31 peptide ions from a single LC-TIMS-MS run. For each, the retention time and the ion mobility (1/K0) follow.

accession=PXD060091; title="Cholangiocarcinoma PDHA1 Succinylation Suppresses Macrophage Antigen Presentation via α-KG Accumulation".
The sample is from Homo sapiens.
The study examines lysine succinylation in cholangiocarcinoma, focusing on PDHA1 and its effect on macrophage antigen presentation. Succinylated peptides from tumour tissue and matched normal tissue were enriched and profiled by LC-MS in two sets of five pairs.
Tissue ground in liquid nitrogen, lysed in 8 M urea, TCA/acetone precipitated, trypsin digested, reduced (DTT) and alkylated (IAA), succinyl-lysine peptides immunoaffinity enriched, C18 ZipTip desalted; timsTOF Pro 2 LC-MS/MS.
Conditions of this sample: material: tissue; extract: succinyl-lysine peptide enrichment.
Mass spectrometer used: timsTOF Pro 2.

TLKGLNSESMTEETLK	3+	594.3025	22.8	0.836
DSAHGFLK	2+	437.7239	11.2	0.812
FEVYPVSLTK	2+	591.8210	37.9	0.892
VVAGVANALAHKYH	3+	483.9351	18.4	0.807
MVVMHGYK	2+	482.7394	10.6	0.850
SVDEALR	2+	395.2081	9.3	0.749
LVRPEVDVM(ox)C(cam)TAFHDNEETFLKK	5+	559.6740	30.5	0.859
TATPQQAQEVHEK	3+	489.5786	5.7	0.809
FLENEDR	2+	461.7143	10.0	0.811
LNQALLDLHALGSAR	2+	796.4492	38.0	1.118
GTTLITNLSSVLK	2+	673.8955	49.0	0.982
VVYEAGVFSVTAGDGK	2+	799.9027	35.6	1.033
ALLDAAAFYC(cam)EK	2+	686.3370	40.0	0.978
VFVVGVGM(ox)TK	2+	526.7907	25.5	0.862
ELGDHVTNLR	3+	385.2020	13.3	0.742
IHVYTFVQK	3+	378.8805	21.8	0.757
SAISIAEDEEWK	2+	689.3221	31.0	0.956
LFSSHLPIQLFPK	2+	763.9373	47.5	1.101
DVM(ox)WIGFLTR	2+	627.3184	53.0	0.920
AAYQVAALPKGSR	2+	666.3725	15.6	1.004
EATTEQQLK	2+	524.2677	6.1	0.844
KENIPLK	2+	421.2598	7.7	0.761
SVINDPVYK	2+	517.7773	19.3	0.849
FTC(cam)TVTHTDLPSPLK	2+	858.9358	28.8	1.143
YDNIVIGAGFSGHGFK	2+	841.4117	35.4	1.165
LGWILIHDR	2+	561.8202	36.3	0.903
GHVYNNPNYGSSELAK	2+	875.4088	12.2	1.080
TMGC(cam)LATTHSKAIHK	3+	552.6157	6.2	0.837
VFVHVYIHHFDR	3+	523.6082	21.0	0.821
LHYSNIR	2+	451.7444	7.4	0.830
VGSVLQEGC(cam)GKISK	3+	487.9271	13.5	0.796